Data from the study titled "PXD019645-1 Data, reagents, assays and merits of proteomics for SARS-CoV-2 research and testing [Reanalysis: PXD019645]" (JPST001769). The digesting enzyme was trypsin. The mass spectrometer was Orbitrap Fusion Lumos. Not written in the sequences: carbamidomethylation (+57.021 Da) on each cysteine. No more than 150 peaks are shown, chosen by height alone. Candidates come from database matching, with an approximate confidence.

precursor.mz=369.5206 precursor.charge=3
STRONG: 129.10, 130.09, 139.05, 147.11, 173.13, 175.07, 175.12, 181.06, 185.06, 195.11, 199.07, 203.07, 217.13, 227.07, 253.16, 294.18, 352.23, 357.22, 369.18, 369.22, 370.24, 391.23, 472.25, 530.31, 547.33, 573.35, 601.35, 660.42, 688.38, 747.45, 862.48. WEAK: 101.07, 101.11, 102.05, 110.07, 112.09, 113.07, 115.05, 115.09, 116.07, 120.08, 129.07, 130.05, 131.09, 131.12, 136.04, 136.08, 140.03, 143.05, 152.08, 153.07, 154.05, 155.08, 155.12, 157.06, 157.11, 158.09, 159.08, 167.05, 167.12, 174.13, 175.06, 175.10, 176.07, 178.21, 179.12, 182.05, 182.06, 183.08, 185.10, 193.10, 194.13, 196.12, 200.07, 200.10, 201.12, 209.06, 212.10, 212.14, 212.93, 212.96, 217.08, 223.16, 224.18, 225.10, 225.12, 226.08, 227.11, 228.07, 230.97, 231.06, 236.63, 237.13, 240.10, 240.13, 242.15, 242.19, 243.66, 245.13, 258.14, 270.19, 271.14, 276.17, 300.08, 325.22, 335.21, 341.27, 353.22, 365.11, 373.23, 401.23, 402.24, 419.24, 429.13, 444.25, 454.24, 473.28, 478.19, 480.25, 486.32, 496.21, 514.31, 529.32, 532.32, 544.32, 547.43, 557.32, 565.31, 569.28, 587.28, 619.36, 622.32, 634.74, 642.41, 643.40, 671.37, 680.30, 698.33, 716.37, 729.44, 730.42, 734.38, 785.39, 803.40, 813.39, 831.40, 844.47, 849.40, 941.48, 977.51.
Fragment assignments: 147.11 [y1 +K], 294.18 [y2 +F], 391.23 [y3 +P], 196.12 [y3^2], 547.33 [y4 +R], 660.42 [y5 +I], 747.45 [y6 +S], 862.48 [y7 +D], 977.51 [y8 +D], 129.10 [y1-18], 130.09 [y1-17], 276.17 [y2-18], 529.32 [y4-18], 530.31 [y4-17], 729.44 [y6-18], 730.42 [y6-17], 844.47 [y7-18], 480.25 [y8-18^2], 227.07 [b2-18], 429.13 [b4-18], 102.05 [a1], 217.08 [a2], 357.22 [internal SIR], 401.23 [internal RPF], 472.25 [internal DSIR], 514.31 [internal IRPF], 101.11 [K immonium], 112.09 [R-17 immonium], 120.08 [F immonium], 131.09 [y1-17 isotope], 228.07 [b2-18 isotope]
Top candidate: EDDSIRPFK (0.99)
Intensity explained: 36%
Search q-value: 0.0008
Precursor neutral mass: 1105.540 Da
Stretches of unproven order: none